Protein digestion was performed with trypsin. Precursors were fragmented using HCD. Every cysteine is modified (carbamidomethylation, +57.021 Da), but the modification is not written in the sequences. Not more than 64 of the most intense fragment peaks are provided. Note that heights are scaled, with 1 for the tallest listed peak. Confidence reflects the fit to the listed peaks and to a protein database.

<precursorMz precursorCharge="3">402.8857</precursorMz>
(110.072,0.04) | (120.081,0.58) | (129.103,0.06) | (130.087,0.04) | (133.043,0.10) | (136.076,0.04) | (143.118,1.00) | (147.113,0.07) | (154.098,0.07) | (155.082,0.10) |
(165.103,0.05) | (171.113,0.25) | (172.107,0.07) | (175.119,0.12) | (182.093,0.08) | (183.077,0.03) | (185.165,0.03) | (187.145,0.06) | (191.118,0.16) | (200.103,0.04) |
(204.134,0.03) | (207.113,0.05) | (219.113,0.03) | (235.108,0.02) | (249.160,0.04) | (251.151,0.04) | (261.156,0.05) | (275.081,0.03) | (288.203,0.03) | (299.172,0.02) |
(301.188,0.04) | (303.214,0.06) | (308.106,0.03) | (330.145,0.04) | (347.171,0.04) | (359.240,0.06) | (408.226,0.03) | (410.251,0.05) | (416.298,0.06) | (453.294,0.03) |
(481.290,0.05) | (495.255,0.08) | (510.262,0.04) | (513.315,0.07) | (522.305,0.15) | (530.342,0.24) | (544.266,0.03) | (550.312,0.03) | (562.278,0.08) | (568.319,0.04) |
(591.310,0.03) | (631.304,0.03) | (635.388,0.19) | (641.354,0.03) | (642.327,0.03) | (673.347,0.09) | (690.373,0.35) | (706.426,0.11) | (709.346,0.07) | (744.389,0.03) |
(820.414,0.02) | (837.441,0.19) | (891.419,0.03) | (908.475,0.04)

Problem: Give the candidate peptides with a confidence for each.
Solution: GLQAFCNLRK [almost certain, 99%]

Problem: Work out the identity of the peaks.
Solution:
120.081 immonium F
129.103 y1-H2O
130.087 y1-NH3
133.043 immonium C(cam)
143.118 a2
147.113 y1
171.113 b2
172.107 internal QA-CO
191.118 internal AF-CO
200.103 internal QA
219.113 internal AF
275.081 internal CN
299.172 b3
303.214 y2
308.106 internal FC
347.171 internal QAF
416.298 y3
510.262 y8-NH3 2+
513.315 y4-NH3
530.342 y4
544.266 internal CNLR
673.347 y5-NH3
690.373 y5
820.414 y6-NH3
837.441 y6
908.475 y7

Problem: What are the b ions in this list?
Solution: b2 and b3.